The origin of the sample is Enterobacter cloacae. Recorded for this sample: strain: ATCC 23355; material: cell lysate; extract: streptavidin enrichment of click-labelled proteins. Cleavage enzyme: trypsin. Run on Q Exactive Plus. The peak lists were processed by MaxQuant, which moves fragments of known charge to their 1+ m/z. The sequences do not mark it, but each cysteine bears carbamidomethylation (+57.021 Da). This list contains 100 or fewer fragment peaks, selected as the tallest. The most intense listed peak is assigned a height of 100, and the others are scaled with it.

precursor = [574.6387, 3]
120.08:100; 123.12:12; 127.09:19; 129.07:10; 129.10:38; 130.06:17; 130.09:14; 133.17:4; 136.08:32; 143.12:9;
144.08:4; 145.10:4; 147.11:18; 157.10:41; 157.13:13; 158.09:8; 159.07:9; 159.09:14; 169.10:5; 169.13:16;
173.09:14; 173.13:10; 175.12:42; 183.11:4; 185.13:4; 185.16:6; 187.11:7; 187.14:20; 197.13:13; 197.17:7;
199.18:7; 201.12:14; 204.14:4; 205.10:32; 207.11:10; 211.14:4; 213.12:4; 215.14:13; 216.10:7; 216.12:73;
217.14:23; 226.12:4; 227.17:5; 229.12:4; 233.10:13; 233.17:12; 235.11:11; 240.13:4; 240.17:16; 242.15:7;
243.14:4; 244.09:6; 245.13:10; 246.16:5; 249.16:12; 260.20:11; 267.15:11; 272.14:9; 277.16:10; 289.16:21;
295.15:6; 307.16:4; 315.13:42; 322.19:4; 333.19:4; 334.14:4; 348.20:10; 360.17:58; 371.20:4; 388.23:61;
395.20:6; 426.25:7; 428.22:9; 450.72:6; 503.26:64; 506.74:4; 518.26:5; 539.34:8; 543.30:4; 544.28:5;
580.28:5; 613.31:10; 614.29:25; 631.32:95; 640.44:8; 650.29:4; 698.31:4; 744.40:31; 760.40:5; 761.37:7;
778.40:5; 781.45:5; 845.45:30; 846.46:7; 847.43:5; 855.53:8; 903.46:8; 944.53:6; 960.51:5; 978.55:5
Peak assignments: 120.08 imm. F, 158.09 y1-NH3, 175.12 y1, 217.14 a2, 245.13 b2, 272.14 y3-NH3, 289.16 y3, 307.16 b6-H2O 2+, 348.20 internal FVT, 371.20 y4-NH3, 388.23 y4, 503.26 y5, 613.31 b6-H2O, 614.29 b6-NH3, 631.32 b6, 744.40 y7, 760.40 b7-H2O, 761.37 b7-NH3, 778.40 b7, 845.45 y8, 944.53 y9, 960.51 b9-H2O
Candidates: {"IMGK(carb)ASFVTLQDVGGR": "80%", "(carb)-IMGKASFVTLQDVGGR": "10%"}
Same sequence; the site is what is uncertain.